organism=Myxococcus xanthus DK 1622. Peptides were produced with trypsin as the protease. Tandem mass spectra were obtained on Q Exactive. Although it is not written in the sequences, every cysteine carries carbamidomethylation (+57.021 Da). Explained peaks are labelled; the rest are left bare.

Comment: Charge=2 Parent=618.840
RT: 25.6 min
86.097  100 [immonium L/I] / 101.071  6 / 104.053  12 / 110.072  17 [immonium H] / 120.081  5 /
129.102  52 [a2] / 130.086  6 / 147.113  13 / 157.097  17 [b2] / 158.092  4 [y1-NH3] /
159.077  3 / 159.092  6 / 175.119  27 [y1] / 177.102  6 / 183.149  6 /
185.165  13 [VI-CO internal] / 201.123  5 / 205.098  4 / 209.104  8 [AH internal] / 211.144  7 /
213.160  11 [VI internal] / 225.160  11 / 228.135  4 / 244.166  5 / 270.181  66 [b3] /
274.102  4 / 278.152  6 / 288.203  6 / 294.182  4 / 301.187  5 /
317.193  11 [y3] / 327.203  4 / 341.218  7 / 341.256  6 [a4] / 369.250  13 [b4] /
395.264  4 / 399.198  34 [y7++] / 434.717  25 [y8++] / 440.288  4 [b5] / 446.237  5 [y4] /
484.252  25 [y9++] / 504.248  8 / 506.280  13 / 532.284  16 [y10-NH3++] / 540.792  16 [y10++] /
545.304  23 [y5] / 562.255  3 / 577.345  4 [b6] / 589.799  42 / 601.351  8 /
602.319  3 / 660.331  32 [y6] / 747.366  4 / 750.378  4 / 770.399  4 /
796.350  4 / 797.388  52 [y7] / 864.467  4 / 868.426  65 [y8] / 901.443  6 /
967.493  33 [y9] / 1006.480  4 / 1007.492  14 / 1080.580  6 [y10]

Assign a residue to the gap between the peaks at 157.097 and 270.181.
The gap is 113.084, which matches leucine or isoleucine (L/I), residue mass 113.084.

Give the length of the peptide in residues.
The peptide has 12 residues.

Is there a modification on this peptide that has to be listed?
No modification to report.

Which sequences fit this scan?
GVIVAHDVEAAR (confidence 99%)